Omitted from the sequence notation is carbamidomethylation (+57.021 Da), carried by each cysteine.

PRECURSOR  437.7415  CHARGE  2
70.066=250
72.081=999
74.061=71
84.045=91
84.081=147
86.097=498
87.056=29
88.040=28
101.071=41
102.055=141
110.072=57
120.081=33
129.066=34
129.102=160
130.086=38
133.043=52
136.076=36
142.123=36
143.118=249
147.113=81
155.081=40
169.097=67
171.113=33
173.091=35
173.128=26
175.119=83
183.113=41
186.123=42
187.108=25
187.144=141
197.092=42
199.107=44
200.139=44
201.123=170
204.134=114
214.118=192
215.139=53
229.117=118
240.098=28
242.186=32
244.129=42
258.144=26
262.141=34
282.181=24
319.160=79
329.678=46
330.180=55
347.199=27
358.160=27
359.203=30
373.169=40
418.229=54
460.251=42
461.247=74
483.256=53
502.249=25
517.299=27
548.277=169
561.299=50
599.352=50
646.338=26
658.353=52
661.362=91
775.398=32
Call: VNISNTAR [0.99]
Modifications: none
Error: +1.8 ppm
Share of listed intensity explained: 48%
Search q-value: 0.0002
Species: Danio rerio
Observed mass: 873.468 Da
Stretches of unproven order: T6-A7
Fragment matches: imm V = 72.081, imm T = 74.061, imm L/I = 86.097, imm N = 87.056, int. TA-H2O = 155.081, int. TA = 173.091, int. IS-CO = 173.128, y1 = 175.119, int. IS-H2O = 183.113, a2 = 186.123, b2-NH3 = 197.092, int. IS = 201.123, b2 = 214.118, y3-NH3 = 330.180, y3 = 347.199, y4 = 461.247, y5 = 548.277, y6 = 661.362, y7 = 775.398
Likely co-fragmented peptide: ITPTTPSR [z=2] - b2 = 215.139, y3 = 359.203, y4 = 460.251, y5 = 561.299, y6 = 658.353

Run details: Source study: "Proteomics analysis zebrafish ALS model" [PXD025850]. Sample from Danio rerio. Sample conditions: material: whole larvae; time: 6 days post fertilization. Proteins were proteolysed with trypsin. The peptides were measured on Q Exactive.